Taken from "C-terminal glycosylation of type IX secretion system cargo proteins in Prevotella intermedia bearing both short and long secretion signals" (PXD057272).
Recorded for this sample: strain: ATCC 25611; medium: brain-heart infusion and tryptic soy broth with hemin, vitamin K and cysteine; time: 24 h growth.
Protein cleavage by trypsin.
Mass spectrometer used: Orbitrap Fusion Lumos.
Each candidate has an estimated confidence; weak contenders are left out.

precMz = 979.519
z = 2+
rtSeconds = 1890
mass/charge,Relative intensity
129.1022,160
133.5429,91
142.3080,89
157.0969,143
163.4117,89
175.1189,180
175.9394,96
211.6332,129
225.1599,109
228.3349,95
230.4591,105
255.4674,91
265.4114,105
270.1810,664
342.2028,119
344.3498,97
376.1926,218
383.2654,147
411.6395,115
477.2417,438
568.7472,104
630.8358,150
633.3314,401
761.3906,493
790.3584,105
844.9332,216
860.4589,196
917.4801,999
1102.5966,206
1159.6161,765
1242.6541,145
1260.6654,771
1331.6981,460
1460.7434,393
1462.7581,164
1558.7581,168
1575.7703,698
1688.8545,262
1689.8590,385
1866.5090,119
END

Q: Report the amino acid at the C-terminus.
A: Arginine, written R.

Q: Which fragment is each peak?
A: 129.10 a2, 157.10 b2, 175.12 y1, 270.18 b3, 342.20 internal-IID, 376.19 y3, 383.27 b4, 477.24 y4, 630.84 y12++, 633.33 y6, 761.39 y7, 844.93 y16++, 860.46 y8, 917.48 y9, 1102.60 y10, 1159.62 y11, 1242.65 y12-H2O, 1260.67 y12, 1331.70 y13, 1460.74 y14, 1558.76 y15-NH3, 1575.77 y15, 1688.85 y16, 1689.86 y16 isotope

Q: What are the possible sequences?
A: GVIIDEATGK[+57.0215]GVQGVTSNR, 0.90

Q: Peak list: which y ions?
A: y1, y3, y4, y6, y7, y8, y9, y10, y11, y12, y13, y14, y15 and y16.

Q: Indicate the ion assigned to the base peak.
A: m/z: 917.4801 | Ion: y9 | Description: the last 9 residues (GVQGVTSNR), charge 1+

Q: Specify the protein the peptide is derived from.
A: OmpA family protein (CTM50_12445, A0A2D3NE96), residues 341 to 359; the same sequence is also encoded elsewhere (other genes: 10).